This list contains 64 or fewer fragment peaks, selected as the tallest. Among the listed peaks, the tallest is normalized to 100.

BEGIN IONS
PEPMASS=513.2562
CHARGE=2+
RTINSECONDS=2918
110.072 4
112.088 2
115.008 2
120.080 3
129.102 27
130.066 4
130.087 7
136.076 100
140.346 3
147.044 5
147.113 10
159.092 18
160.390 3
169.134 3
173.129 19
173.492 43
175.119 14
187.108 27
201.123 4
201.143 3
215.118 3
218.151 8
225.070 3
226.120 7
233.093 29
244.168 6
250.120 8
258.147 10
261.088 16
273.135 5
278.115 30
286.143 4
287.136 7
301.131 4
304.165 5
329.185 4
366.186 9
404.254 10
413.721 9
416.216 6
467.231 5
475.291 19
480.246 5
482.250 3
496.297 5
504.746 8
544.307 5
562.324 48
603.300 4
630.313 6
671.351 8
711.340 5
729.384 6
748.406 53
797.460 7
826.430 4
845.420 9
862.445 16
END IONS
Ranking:
#1 YNWSAK(+58.01)AK | 0.75
Observed mass: 1024.498 Da
Fragment ions:
| m/z | ion |
|---|---|
| 129.102 | y1-H2O |
| 130.087 | y1-NH3 |
| 136.076 | immonium Y |
| 147.113 | y1 |
| 159.092 | immonium W |
| 201.123 | y2-NH3 |
| 218.151 | y2 |
| 250.120 | a2 |
| 258.147 | internal AK(+58.01) |
| 261.088 | b2-NH3 |
| 273.135 | internal NW-CO |
| 278.115 | b2 |
| 301.131 | internal NW |
| 329.185 | internal AK(+58.01)A |
| 366.186 | y6-NH3²⁺ |
| 404.254 | y3 |
| 416.216 | internal SAK(+58.01)A |
| 475.291 | y4 |
| 504.746 | parent-NH3²⁺ |
| 544.307 | y5-H2O |
| 562.324 | y5 |
| 748.406 | y6 |
| 845.420 | y7-NH3 |
| 862.445 | y7 |

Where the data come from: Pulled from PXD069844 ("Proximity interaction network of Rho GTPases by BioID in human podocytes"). Material from Homo sapiens was analysed. Doxycycline-induced BirA-Rho GTPase, 50 uM biotin 16 h, RIPA lysis, streptavidin pulldown, gel stacking band, trypsin digestion, nanoLC 3 h gradient, Orbitrap Fusion HCD, Mascot search. Recorded for this sample: material: immortalized podocytes, streptavidin pulldown; treatment: BioID bait Rac1; genotype: wild type. Protease: trypsin. Acquisition was done on Orbitrap Fusion.